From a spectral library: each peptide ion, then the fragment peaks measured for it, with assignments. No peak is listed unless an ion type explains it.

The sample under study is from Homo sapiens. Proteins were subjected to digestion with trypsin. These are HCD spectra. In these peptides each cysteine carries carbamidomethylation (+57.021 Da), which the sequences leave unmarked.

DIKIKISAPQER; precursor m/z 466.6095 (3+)
159.077 211 internal-SA
175.119 224 y1
201.124 948 a2
226.119 67 internal-PQ
229.118 143 b2
242.187 153 internal-IK
258.109 240 internal-QE
265.141 528 y4++
304.162 65 y2
347.239 52 b6-H2O++
355.273 45 internal-IKI
357.211 50 b3
370.283 48 internal-KIK
428.268 96 y11+++
432.221 133 y3
452.286 52 b4-H2O
464.766 94 y8++
470.299 144 b4
512.243 79 y4-NH3
521.310 107 y9++
529.274 999 y4
585.357 323 y10++
600.310 185 y5
687.343 618 y6
800.429 232 y7
928.524 98 y8
ID confidence: 99%

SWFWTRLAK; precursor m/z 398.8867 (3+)
120.081 722 imm(F)
129.102 120 y1-H2O
130.086 165 y1-NH3
147.113 138 y1
159.092 424 imm(W)
218.150 66 y2
246.124 999 a2
274.119 351 b2
294.695 20 y5++
306.160 369 internal-WF-CO
331.234 19 y3
334.155 132 internal-WF
379.222 77 y6-NH3++
387.735 293 y6++
442.277 21 internal-TRLA
444.237 33 internal-WTR
452.264 73 y7-H2O++
461.269 700 y7++
487.335 58 y4
545.798 37 y8-NH3++
554.308 36 y8++
570.374 107 y5-H2O
571.358 77 y5-NH3
588.383 945 y5
591.304 92 internal-FWTR
756.451 60 y6-H2O
757.437 93 y6-NH3
774.462 676 y6
ID confidence: 99%

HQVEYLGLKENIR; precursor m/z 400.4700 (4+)
101.071 183 imm(Q)
102.055 206 imm(E)
110.072 956 imm(H)
136.076 999 imm(Y)
158.093 100 y1-NH3
175.119 410 y1
249.098 111 b2-NH3
266.124 349 b2
288.202 105 y2
321.681 116 y5-NH3++
330.195 179 y5++
347.183 190 b3-H2O
365.191 251 b3
402.247 183 y3
415.248 361 y7++
428.250 207 internal-GLKE
471.790 121 y8++
494.234 332 b4
531.288 779 y4
657.292 113 b5
659.382 369 y5
829.487 137 y7
ID confidence: 99%

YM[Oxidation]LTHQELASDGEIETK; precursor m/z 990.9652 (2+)
110.071 240 imm(H)
129.102 598 y1-H2O
130.086 268 y1-NH3
136.076 362 imm(Y)
147.113 359 y1
230.150 191 y2-H2O
239.114 176 internal-TH
243.133 150 internal-EL
247.107 74 b2-CH4SO
248.161 999 y2
266.124 150 internal-HQ
311.105 516 b2
359.192 633 y3-H2O
367.171 78 internal-THQ
377.203 418 y3
490.290 333 y4
662.297 72 b5
676.349 515 y6
726.355 180 b6-CH4SO
728.852 99 y13++
790.349 101 b6
791.384 211 y7
855.402 156 b7-CH4SO
878.412 377 y8
919.392 242 b7
949.446 276 y9
958.961 230 p-CH4SO++
1032.473 179 b8
1062.526 291 y10
1173.548 166 y11-H2O
1191.561 342 y11
1302.598 243 y12-NH3
1319.628 76 y12
1456.667 204 y13
1491.618 98 b13
1557.721 77 y14
ID confidence: 99%